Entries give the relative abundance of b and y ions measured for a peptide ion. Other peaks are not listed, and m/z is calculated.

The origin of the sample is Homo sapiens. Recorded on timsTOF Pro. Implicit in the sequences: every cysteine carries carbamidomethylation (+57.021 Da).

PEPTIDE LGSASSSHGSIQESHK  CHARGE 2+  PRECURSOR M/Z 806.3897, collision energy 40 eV
[
258.145,90 "b3"
500.246,12 "y4"
503.246,34 "b6"
590.278,47 "b7"
628.305,77 "y5"
727.337,48 "b8"
871.390,57 "b10"
885.442,62 "y8"
1022.501,86 "y9"
1112.533,100 "b12"
1196.565,27 "y11"
1241.576,49 "b13"
]

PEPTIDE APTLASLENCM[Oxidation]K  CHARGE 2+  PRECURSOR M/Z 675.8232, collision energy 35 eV
[
270.145,86 "b3"
294.148,79 "y2"
383.229,78 "b4"
454.179,30 "y3"
454.266,100 "b5"
541.298,64 "b6"
568.222,65 "y4"
654.382,65 "b7"
697.264,70 "y5"
783.425,29 "b8"
810.348,70 "y6"
897.380,65 "y7"
897.468,9 "b9"
968.418,72 "y8"
1081.502,44 "y9"
1182.549,22 "y10"
]

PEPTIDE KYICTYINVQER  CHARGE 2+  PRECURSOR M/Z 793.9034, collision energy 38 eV
[
292.166,69 "b2"
405.250,100 "b3"
432.220,62 "y3"
531.289,31 "y4"
565.280,37 "b4"
645.331,41 "y5"
666.328,28 "b5"
758.416,66 "y6"
829.391,18 "b6"
921.479,78 "y7"
942.475,35 "b7"
1022.527,20 "y8"
1182.557,20 "y9"
1295.641,65 "y10"
1458.705,8 "y11"
]

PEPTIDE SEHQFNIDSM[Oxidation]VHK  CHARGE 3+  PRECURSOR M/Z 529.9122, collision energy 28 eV
[
284.172,35 "y2"
354.141,71 "b3"
372.159,64 "b6 2+"
383.240,57 "y3"
428.701,23 "b7 2+"
480.234,41 "y8 2+"
482.199,88 "b4"
486.215,33 "b8 2+"
529.731,46 "b9 2+"
530.276,96 "y4"
617.308,100 "y5"
629.268,55 "b5"
686.327,64 "y11 2+"
732.334,81 "y6"
743.311,90 "b6"
845.419,35 "y7"
971.422,10 "b8"
1058.454,17 "b9"
]

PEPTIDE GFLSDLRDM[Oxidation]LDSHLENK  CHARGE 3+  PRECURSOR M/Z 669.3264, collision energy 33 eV
[
261.156,47 "y2"
364.190,64 "y6 2+"
390.198,25 "y3"
503.282,36 "y4"
520.240,8 "b5"
640.341,27 "y5"
727.373,26 "y6"
743.870,51 "y12 2+"
752.348,63 "b13 2+"
801.383,58 "y13 2+"
842.400,37 "y7"
844.899,100 "y14 2+"
901.441,51 "y15 2+"
1279.599,17 "b11"
]

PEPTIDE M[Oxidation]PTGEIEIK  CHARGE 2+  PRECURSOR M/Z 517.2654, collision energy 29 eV
[
389.239,35 "y3"
502.324,91 "y4"
532.207,60 "b5"
631.366,16 "y5"
645.291,73 "b6"
688.388,100 "y6"
774.334,62 "b7"
789.435,30 "y7"
886.488,85 "y8"
]

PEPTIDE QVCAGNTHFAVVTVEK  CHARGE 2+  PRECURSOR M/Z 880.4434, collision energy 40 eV
[
276.155,42 "y2"
375.224,35 "y3"
459.202,28 "b4"
476.271,47 "y4"
516.224,23 "b5"
575.340,100 "y5"
674.408,44 "y6"
745.445,48 "y7"
868.373,52 "b8"
892.514,33 "y8"
1015.441,45 "b9"
1029.573,19 "y9"
1130.620,20 "y10"
1284.615,25 "b12"
1532.753,8 "y14"
]

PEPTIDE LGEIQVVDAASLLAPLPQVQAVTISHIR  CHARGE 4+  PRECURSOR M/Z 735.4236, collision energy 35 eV
[
300.155,16 "b3"
413.239,28 "b4"
425.262,18 "y3"
512.294,15 "y4"
541.298,20 "b5"
625.378,25 "y5"
640.366,24 "b6"
674.888,100 "y12 2+"
726.426,54 "y6"
731.430,29 "y13 2+"
739.435,35 "b7"
779.957,43 "y14 2+"
815.475,34 "y15 2+"
825.494,24 "y7"
854.462,24 "b8"
872.017,5 "y16 2+"
896.531,23 "y8"
925.499,24 "b9"
928.559,21 "y17 2+"
972.075,26 "y18 2+"
996.536,30 "b10"
1007.594,14 "y19 2+"
1024.590,43 "y9"
1083.568,12 "b11"
1123.658,15 "y10"
1196.652,4 "b12"
1251.717,8 "y11"
]

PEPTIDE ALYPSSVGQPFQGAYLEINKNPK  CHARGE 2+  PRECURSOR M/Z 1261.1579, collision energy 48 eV
[
358.208,96 "y3"
600.346,100 "y5"
713.430,65 "y6"
718.377,34 "b7"
903.457,37 "b9"
1118.620,31 "y9"
1246.679,17 "y11"
1618.859,15 "y14"
]

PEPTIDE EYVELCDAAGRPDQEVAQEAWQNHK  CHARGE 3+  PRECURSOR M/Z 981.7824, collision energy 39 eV
[
293.113,53 "b2"
392.182,33 "b3"
392.198,39 "y6 2+"
398.215,28 "y3"
521.224,48 "b4"
526.273,27 "y4"
634.308,49 "b5"
670.323,37 "y11 2+"
712.353,36 "y5"
783.390,33 "y6"
794.339,21 "b6"
912.432,30 "y7"
946.954,50 "y16 2+"
980.403,42 "b8"
982.472,100 "y17 2+"
1016.457,33 "b18 2+"
1017.991,81 "y18 2+"
1040.491,19 "y8"
1051.440,16 "b9"
1075.504,74 "y19 2+"
1080.979,41 "b19 2+"
1108.462,7 "b10"
1111.528,7 "y9"
1155.519,21 "y20 2+"
1210.596,39 "y10"
1212.062,44 "y21 2+"
1276.583,57 "y22 2+"
1326.117,22 "y23 2+"
]

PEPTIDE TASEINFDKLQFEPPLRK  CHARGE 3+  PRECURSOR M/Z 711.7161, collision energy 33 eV
[
260.124,8 "b3"
305.705,27 "y5 2+"
389.167,15 "b4"
416.298,12 "y3"
443.761,10 "y7 2+"
502.251,9 "b5"
503.746,2 "b9 2+"
507.790,20 "y8 2+"
513.351,15 "y4"
564.332,23 "y9 2+"
610.404,100 "y5"
616.294,20 "b6"
628.380,14 "y10 2+"
685.893,19 "y11 2+"
697.851,23 "b12 2+"
739.446,19 "y6"
759.427,11 "y12 2+"
762.372,15 "b13 2+"
763.362,10 "b7"
810.899,13 "b14 2+"
816.449,39 "y13 2+"
872.991,15 "y14 2+"
878.389,10 "b8"
886.515,6 "y7"
937.512,31 "y15 2+"
981.028,57 "y16 2+"
1006.484,10 "b9"
1014.573,17 "y8"
1016.547,9 "y17 2+"
1127.657,10 "y9"
1517.848,3 "y12"
]

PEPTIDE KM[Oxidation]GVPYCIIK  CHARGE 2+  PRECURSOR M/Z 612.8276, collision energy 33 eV
[
260.197,71 "y2"
276.138,34 "b2"
333.159,49 "b3"
432.228,74 "b4"
529.280,37 "b5"
533.312,14 "y4"
692.344,29 "b6"
696.375,41 "y5"
793.428,100 "y6"
852.374,46 "b7"
892.496,6 "y7"
949.518,46 "y8"
965.458,38 "b8"
1078.542,40 "b9"
1096.553,29 "y9"
]

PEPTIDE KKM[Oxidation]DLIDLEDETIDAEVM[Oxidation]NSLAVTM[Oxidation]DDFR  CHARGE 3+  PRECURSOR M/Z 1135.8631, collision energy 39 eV
[
322.187,80 "y2"
519.260,68 "b4"
552.241,32 "y4"
609.308,81 "b10 2+"
632.344,60 "b5"
800.324,81 "y6"
899.393,67 "y7"
938.448,92 "b16 2+"
970.430,87 "y8"
1061.500,88 "b18 2+"
1083.514,55 "y9"
1094.990,93 "y19 2+"
1102.581,100 "b9"
1118.522,35 "b19 2+"
1152.504,56 "y20 2+"
1162.038,69 "b20 2+"
1170.546,35 "y10"
1217.025,84 "y21 2+"
1218.580,59 "b21 2+"
1254.098,59 "b22 2+"
1273.567,53 "y22 2+"
1284.589,51 "y11"
1303.632,13 "b23 2+"
]